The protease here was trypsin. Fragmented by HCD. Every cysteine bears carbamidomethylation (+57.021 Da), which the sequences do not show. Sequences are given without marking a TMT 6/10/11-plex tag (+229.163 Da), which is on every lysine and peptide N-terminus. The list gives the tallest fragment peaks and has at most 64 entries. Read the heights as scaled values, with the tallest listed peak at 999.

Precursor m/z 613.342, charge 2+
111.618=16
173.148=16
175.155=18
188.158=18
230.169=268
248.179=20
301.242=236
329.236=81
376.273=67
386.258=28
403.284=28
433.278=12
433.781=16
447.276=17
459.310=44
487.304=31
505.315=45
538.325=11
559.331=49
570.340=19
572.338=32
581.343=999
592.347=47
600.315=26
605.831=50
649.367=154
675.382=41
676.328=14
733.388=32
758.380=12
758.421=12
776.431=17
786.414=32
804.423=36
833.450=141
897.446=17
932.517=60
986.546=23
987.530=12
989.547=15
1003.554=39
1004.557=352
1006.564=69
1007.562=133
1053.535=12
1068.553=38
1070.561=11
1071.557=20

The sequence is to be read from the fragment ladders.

Charge 2+ and m/z 613.342 put the neutral mass of the precursor at 1224.669 Da.

The y series goes from the C-terminus, and its starting value is water plus a proton (19.018):
y1 376.273: +357.255 = K(+229.16)
y2 505.315: +129.042 = E
y3 592.347: +87.032 = S
y? 897.446: +305.099 = a stretch that the mass alone does not identify
From: last y ion; to: whole peptide (MH+); difference: 328.23 = V with the terminal +229.16

The b series goes from the N-terminus, and its starting value is a proton (1.007):
b1 329.236: +328.229 = V with the terminal +229.16
b2 386.258: +57.022 = G
b3 487.304: +101.046 = T

Across the two ladders, b 487.304 to the complement of y 592.347: 147.03 = M(+15.99)

It matches VGTM[+15.9949]SEK, which is 1224.679 Da by calculation.

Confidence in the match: confident
Ions assigned: 230.169 (intact tag), 301.242 (a(1)), 329.236 (b(1)), 376.273 (y(1)), 386.258 (b(2)), 459.310 (a(3)), 487.304 (b(3)), 505.315 (y(2)), 570.340 (b(4)-CH4SO), 581.343 (prec-CH4SO++), 592.347 (y(3)), 675.382 (y(4)-CH4SO), 776.431 (y(5)-CH4SO), 786.414 (b(6)-CH4SO), 833.450 (y(6)-CH4SO), 897.446 (y(6))